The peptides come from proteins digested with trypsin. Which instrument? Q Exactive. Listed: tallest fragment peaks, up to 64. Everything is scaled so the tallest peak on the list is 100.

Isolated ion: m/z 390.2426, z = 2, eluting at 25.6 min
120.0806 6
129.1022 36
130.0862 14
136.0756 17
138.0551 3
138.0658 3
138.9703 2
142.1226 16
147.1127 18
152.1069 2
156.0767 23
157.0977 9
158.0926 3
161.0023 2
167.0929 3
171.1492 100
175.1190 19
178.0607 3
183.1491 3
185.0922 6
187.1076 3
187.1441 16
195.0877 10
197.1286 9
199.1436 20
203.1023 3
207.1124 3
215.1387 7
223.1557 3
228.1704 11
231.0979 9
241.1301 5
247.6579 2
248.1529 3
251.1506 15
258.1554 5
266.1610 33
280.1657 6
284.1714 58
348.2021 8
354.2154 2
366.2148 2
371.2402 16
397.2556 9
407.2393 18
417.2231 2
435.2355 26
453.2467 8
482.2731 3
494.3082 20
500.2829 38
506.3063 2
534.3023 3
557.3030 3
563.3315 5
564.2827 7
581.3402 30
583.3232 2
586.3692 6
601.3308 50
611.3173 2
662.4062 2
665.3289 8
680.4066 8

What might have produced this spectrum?
VVSPLHK
Estimated confidence: high

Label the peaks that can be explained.
y1 at 147.11; y2 at 284.17; y3 at 397.26; y4 at 494.31; y4(2+) at 247.66; y5 at 581.34; y6 at 680.41; b2 at 199.14; y1-H2O at 129.10; y1-NH3 at 130.09; y2-H2O at 266.16; y5-H2O at 563.33; a2 at 171.15; int PLH at 348.20; int SPLH at 435.24